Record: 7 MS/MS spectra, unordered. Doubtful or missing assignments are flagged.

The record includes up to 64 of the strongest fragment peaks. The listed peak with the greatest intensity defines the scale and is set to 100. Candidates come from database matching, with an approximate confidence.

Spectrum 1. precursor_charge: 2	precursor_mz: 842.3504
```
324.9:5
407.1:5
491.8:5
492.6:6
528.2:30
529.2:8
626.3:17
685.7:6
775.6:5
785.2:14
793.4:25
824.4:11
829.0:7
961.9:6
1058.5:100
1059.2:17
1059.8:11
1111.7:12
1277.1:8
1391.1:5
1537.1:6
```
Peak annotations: 407.1 y3 +LFK, 685.7 y5 +DY, 1058.5 y8 +PEF, 626.3 b6, 528.2 b6-H3PO4, 824.4 a8, 529.2 b6-H3PO4 M+1
Potential peptides:
1. [Acetyl]-GSS[Phospho]SGQPEFDYLFK - 30%
2. [Acetyl]-GS[Phospho]SSGQPEFDYLFK - 30%
3. [Acetyl]-GSSS[Phospho]GQPEFDYLFK - 25%
4. something unlisted - 15%
The doubt is over which residue is modified.
Neutral mass: 1682.686 Da

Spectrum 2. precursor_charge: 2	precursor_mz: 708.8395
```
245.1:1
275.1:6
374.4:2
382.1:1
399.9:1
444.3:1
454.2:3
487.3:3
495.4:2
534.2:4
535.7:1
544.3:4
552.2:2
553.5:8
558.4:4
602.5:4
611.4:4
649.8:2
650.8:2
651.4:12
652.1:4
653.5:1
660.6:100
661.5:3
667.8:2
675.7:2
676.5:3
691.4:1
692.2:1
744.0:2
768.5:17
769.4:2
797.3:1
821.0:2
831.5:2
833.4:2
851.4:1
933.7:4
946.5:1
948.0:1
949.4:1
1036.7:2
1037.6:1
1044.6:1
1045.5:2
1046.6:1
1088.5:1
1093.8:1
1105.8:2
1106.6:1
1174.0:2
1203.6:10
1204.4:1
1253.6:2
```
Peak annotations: none made
Potential peptides: unassigned
Neutral mass: 1415.664 Da

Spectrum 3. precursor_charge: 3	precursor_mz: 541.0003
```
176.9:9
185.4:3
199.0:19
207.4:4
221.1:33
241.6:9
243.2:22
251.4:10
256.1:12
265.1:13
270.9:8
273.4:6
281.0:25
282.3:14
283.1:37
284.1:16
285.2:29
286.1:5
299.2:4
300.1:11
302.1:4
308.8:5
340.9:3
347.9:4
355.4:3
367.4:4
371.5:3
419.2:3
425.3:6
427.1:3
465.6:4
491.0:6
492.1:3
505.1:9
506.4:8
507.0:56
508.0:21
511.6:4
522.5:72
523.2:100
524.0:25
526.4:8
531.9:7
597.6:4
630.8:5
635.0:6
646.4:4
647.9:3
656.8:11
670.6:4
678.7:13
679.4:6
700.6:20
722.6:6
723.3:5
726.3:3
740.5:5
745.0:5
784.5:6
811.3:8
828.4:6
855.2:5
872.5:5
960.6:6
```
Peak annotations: none made
Potential peptides: unidentified
Neutral mass: 1619.979 Da

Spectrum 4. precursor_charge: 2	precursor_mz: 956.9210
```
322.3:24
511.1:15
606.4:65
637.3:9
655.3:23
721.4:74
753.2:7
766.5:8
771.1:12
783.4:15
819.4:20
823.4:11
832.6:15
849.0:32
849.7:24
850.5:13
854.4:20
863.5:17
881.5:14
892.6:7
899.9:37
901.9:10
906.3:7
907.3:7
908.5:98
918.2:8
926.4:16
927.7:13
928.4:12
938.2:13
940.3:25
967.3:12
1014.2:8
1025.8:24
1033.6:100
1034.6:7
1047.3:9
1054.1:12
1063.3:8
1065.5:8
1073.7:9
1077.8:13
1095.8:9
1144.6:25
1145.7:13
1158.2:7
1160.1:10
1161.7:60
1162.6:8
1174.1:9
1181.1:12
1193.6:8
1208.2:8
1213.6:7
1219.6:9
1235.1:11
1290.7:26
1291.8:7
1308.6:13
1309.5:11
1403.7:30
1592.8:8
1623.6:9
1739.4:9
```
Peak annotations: none made
Potential peptides: no peptide assigned
Neutral mass: 1911.827 Da

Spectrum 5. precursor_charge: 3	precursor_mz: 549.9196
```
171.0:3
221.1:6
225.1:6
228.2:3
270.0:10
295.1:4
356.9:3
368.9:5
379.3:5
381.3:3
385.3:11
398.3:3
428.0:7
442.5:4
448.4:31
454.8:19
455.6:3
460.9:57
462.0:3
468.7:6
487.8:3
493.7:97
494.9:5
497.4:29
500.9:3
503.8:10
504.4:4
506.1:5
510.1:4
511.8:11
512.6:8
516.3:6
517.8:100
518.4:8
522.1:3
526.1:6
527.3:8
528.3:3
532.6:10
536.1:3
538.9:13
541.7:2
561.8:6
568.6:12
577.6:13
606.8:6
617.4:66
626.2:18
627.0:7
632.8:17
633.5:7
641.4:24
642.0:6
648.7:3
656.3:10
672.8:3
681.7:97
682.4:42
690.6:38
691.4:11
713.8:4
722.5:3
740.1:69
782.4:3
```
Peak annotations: none made
Potential peptides: no confident match
Neutral mass: 1646.737 Da

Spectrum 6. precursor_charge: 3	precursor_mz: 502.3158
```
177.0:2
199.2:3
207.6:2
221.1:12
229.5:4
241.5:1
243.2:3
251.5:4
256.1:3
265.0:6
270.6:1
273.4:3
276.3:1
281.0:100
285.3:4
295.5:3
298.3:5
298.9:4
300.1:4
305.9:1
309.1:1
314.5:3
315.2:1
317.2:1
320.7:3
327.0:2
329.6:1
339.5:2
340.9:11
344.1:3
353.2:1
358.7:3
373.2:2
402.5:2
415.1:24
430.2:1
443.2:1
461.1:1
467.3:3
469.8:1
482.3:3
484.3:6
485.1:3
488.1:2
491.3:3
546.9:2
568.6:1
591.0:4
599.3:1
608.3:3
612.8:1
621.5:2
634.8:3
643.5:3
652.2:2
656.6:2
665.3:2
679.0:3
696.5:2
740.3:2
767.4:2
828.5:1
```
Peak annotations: none made
Potential peptides: none found
Neutral mass: 1503.926 Da

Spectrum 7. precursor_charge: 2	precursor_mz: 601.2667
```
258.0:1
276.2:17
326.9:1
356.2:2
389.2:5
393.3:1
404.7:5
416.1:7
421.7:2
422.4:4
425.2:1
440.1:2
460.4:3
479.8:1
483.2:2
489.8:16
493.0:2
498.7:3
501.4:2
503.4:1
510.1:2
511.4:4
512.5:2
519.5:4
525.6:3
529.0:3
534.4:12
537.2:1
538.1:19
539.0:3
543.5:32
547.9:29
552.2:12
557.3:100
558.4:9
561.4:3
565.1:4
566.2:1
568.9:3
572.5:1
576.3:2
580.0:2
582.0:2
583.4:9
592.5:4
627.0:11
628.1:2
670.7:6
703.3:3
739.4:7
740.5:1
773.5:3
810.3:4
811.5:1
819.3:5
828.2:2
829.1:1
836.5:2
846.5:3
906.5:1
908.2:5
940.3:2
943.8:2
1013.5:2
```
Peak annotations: none made
Potential peptides: not identified
Neutral mass: 1200.519 Da

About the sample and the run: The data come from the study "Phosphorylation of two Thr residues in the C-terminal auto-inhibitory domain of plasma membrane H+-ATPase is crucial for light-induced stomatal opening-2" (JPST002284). Derived from Arabidopsis thaliana. Protein digestion was performed with trypsin. Acquired on LTQ Orbitrap. MS2 resolution: low (0.5 m/z tolerance).